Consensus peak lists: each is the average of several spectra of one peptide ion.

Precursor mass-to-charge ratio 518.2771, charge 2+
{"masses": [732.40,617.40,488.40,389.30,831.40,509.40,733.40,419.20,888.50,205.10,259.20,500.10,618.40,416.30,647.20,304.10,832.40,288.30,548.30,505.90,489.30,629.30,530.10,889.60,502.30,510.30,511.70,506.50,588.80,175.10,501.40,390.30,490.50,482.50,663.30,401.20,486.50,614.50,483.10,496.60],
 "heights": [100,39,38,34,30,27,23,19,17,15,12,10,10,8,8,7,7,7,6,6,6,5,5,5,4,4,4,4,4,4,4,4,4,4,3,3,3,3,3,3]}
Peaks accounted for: y1 = 175.10 | b2 = 205.10 | y2 = 288.30 | b3 = 304.10 | y3 = 389.30 | y3+i = 390.30 | b4-H2O = 401.20 | y7²⁺ = 416.30 | b4 = 419.20 | y4 = 488.40 | y4+i = 489.30 | parent-H2O²⁺ = 509.40 | b5 = 548.30 | y5 = 617.40 | y5+i = 618.40 | b6-H2O = 629.30 | b6 = 647.20 | y6 = 732.40 | y6+i = 733.40 | y7 = 831.40 | y7+i = 832.40 | y8 = 888.50 | y8+i = 889.60
Leading candidate: FGVDEVTLR
Confidence: 0.99
Mods: none | Molecular formula: C46H74N12O15 | Calculated monoisotopic mass: 1034.5397 Da | Bonds covered: 8 of 8 | Protein: Uracil-regulated protein 1 (urg1, Q9US41) | Position in protein: 209-217 | Taxon: Schizosaccharomyces pombe

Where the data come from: Species: Schizosaccharomyces pombe. The peptide ions were fragmented by CID. Low-resolution MS/MS; allow 0.5 m/z on fragment masses.